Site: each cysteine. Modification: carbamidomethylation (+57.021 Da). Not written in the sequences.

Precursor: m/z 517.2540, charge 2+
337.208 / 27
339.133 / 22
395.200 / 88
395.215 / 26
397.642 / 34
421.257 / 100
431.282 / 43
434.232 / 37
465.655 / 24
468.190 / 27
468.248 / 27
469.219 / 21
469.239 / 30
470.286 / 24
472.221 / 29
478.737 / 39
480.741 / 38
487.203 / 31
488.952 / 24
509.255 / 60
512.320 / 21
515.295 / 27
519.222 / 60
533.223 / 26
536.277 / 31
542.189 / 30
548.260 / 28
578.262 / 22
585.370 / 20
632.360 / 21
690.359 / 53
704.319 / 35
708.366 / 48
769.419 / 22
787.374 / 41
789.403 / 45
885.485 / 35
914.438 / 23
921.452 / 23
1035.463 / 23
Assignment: GATNGPDFVR [90%]
PTMs: none; Molecular formula: C44H68N14O15; Mass error: -5.2 ppm; Share of listed intensity explained: 16%; Bonds covered: 3 of 9; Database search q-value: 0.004; Taxon: Caulobacter vibrioides
Assigned peaks: 421.257 (y3) | 536.277 (y4) | 690.359 (y6) | 787.374 (y7-17)

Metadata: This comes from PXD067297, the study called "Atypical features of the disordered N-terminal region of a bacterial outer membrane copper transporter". Sample from Caulobacter vibrioides NA1000. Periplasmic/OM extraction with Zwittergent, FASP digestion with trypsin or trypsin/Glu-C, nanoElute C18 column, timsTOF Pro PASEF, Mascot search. Recorded for this sample: strain: NA1000; medium: PYE. Proteolytic enzyme: trypsin. MS instrument: timsTOF Pro.